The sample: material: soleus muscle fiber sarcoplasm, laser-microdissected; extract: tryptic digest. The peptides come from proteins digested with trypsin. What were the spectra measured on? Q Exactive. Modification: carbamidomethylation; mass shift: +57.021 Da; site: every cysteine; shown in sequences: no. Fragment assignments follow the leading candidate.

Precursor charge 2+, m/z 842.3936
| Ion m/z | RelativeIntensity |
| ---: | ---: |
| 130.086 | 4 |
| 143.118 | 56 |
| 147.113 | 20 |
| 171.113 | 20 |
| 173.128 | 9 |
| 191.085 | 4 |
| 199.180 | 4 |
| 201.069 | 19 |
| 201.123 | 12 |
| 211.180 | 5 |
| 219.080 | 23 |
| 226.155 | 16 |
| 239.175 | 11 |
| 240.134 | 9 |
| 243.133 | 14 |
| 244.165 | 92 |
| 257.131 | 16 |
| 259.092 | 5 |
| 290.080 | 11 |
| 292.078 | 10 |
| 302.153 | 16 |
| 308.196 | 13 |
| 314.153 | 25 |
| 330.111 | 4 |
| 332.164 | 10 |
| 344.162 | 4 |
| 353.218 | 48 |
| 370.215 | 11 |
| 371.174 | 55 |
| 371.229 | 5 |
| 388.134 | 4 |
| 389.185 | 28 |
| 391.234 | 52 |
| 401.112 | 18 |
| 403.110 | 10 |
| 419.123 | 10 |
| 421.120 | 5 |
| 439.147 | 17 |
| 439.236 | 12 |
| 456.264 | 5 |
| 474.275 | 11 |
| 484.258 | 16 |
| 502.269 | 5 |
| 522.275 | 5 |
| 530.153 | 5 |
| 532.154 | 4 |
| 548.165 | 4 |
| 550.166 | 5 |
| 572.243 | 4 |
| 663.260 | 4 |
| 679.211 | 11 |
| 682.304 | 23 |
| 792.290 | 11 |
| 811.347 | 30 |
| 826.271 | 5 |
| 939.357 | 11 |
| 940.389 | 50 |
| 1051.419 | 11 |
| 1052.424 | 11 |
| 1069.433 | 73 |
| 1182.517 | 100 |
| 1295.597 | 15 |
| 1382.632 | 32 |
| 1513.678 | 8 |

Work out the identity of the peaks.
147.113 is y1, 244.165 is y2, 391.234 is y3, 522.275 is y4, 682.304 is y5, 811.347 is y6, 940.389 is y7, 1069.433 is y8, 1182.517 is y9, 1295.597 is y10, 1382.632 is y11, 1513.678 is y12, 171.113 is b2, 302.153 is b3, 389.185 is b4, 502.269 is b5, 130.086 is y1-NH3, 226.155 is y2-H2O, 1051.419 is y8-H2O, 371.174 is b4-H2O, 484.258 is b5-H2O, 143.118 is a2, 474.275 is a5, 173.128 is SI-CO internal, 191.085 is MS-CO internal, 201.069 is MS-H2O internal, 201.123 is SI internal, 219.080 is MS internal, 243.133 is LE internal, 259.092 is EE internal, 290.080 is EC internal, 292.078 is CM internal, 314.153 is IMS-H2O internal, 332.164 is IMS internal, 388.134 is EEE internal, 401.112 is EEC-H2O internal, 403.110 is ECM-H2O internal, 419.123 is EEC internal, 421.120 is ECM internal, 439.147 is CMF internal, 548.165 is EEEC internal, 550.166 is EECM internal, 1052.424 is y8-H2O+i

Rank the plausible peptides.
GIMSILEEECMFPK
Conf.: 99%
Other contenders: none found

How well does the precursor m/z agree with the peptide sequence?
The calculated value is m/z 842.3932, and the resulting error is +0.5 ppm.

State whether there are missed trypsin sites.
Count: 0.

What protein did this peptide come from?
Myosin-6 (Myh6, Q02566), residues 530 to 543 (other genes whose proteins hold it: 1).